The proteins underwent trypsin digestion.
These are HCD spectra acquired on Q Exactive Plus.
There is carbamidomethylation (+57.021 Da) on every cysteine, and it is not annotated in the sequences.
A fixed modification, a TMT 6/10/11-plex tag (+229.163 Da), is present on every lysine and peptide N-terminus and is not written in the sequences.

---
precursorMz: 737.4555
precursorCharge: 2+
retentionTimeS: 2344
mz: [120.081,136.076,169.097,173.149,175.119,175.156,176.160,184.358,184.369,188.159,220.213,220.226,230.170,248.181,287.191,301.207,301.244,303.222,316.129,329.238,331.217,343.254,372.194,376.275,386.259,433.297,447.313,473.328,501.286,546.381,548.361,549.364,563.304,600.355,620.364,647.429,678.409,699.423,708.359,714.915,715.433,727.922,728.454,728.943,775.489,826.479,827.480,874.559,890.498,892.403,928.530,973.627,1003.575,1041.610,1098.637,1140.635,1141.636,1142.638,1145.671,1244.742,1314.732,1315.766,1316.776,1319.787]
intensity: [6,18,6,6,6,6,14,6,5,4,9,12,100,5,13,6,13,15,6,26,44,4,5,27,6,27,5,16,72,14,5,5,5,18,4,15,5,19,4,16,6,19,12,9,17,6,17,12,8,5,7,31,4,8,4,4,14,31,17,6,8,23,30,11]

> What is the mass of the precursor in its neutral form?
In daltons, 1472.896, from (m/z − 1.00728) × 2.

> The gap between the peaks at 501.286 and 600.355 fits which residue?
The gap is 99.069, which matches valine (V), residue mass 99.068.

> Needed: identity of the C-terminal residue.
The residue is lysine (K).

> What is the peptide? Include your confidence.
VGDVVQTLGK
Confidence in the match: 0.99
Alternatives: -

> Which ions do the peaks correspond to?
230.170 [cleaved tag], 301.244 [a1], 329.238 [b1], 376.275 [y1], 386.259 [b2], 433.297 [y2], 501.286 [b3], 546.381 [y3], 600.355 [b4], 647.429 [y4], 699.423 [b5], 728.454 [parent-H2O++], 728.943 [parent-NH3++], 775.489 [y5], 827.480 [b6], 874.559 [y6], 928.530 [b7], 973.627 [y7], 1041.610 [b8], 1098.637 [b9], 1145.671 [y9]

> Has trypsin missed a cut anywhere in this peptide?
No.

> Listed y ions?
y1, y2, y3, y4, y5, y6, y7 and y9.